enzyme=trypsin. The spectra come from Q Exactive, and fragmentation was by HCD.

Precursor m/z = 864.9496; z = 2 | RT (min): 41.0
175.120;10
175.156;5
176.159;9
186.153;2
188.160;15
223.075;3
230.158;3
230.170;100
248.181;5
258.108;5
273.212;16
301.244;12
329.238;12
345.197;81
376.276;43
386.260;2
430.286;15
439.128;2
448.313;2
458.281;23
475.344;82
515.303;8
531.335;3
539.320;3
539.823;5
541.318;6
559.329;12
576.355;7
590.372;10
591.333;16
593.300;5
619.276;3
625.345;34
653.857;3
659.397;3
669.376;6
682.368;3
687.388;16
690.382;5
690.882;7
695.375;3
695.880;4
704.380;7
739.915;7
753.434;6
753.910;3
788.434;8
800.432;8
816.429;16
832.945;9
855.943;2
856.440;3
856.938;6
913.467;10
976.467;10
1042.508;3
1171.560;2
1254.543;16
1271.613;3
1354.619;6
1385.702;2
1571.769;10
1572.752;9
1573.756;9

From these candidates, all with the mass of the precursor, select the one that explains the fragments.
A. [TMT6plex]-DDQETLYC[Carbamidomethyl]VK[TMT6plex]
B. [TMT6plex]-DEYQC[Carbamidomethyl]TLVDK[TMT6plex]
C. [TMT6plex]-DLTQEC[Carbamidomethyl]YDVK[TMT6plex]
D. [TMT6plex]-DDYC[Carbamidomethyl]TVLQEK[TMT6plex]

Answer: C
The number of matched b and y ions is 4 for A, 3 for B, 14 for C and 2 for D.

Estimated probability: 99%
Fragment matches:
* 230.17 = cleaved tag
* 475.34 = y2
* 345.20 = b1
* 376.28 = y1
* 458.28 = b2
* 687.39 = b4
* 1254.54 = b8
* 816.43 = b5
* 430.29 = a2
* 559.33 = b3
* 976.47 = b6
* 590.37 = y3
* 913.47 = y5
* 788.43 = a5
* 753.43 = y4
* 856.94 = p-17^2 13C
* 669.38 = b4-18
* 541.32 = b3-18
* 258.11 = internal-QE
* 1042.51 = y6
* 856.44 = p-17^2
* 659.40 = a4
* 531.34 = a3
* 1271.61 = y8
* 855.94 = p-18^2
* 439.13 = internal-C[Carbamidomethyl]YD